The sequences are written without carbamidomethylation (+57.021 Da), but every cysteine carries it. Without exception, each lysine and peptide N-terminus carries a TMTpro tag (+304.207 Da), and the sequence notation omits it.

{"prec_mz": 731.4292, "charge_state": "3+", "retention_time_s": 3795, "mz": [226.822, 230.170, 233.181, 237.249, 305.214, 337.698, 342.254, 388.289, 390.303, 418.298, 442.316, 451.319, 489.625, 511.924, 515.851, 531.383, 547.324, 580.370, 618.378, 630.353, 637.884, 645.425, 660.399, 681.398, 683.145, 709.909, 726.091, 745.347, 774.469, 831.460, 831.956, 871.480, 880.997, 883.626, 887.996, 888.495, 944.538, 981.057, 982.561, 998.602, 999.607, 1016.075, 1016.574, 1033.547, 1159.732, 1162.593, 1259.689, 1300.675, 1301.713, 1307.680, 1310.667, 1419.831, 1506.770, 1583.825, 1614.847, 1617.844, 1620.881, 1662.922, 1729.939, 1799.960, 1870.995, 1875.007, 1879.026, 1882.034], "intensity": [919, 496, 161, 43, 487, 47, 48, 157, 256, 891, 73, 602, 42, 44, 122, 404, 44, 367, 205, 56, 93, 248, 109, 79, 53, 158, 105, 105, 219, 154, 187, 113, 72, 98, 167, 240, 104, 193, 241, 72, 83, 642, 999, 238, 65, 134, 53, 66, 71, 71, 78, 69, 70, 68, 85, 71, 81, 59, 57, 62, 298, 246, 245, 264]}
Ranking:
1. LINEGSDEFKK: 99%
PTMs: only the fixed ones | Molecular formula: C80[13C]21H165N17[15N]6O29 | Precursor mass error: -0.6 ppm | Intensity explained: 43% | Cleavages seen: 10 of 10 | Organism: Bdellovibrio bacteriovorus | Measured neutral mass: 2191.266 Da | Residues the ladder does not order: none
Peak identities:
305.214,intact tag
390.303,a1
418.298,b1
442.316,y2(2+)
451.319,y1
515.851,y3(2+)
531.383,b2
580.370,y4(2+)
637.884,y5(2+)
645.425,b3
681.398,y6(2+)
709.909,y7(2+)
774.469,b4
831.460,y9(2+)
831.956,y9(2+) 13C
871.480,b10(2+)
883.626,y2
887.996,y10(2+)
888.495,y10(2+) 13C
1033.547,b7
1159.732,y4
1162.593,b8

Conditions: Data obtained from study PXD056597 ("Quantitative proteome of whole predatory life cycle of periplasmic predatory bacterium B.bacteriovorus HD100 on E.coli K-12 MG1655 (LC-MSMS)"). The sample was taken from Bdellovibrio bacteriovorus HD100. Sample conditions: strain: HD100 and K-12 MG1655; material: cell pellet; genotype: wild type; medium: Ca/HEPES buffer. Peptides were produced with trypsin as the protease. The peptides were measured on Orbitrap Fusion Lumos.